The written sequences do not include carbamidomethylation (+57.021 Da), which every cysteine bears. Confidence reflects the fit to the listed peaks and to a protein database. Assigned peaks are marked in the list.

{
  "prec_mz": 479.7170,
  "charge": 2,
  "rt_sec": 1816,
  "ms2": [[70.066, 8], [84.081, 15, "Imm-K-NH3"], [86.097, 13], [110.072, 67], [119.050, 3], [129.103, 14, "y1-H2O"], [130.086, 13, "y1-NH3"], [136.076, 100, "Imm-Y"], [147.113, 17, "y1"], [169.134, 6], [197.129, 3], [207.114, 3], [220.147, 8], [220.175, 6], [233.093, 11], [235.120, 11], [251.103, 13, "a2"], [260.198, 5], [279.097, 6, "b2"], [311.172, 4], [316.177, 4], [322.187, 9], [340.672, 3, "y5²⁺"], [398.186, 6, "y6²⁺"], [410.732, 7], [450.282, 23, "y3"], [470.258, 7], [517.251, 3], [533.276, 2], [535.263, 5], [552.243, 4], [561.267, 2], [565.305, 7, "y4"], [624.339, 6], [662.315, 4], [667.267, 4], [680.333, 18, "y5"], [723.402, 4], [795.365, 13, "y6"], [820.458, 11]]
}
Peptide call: YDDDFRK
How sure: confident
Modified residues: none; Calculated monoisotopic mass: 957.4192 Da; Mass error: +0.2 ppm; Cleavages seen: 5 of 6; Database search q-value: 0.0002; Protein match: MICOS complex subunit Mic60 (Mitofilin, P91928); Residues: 93-99; Organism: Drosophila melanogaster; Precursor neutral mass: 957.419 Da; Residues whose order the peaks leave open: F5-R6
Further peaks fit a co-eluting peptide: HPVNSYLK (2+), giving 235.12 -> b2, 260.20 -> y2, 535.26 -> b5, 624.34 -> y5, 723.40 -> y6, 820.46 -> y7

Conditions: The biological source of the sample is Drosophila melanogaster. Sample details: material: flight muscle. Digestion of the proteins employed trypsin. Tandem mass spectra were obtained on Q Exactive HF by means of HCD fragmentation.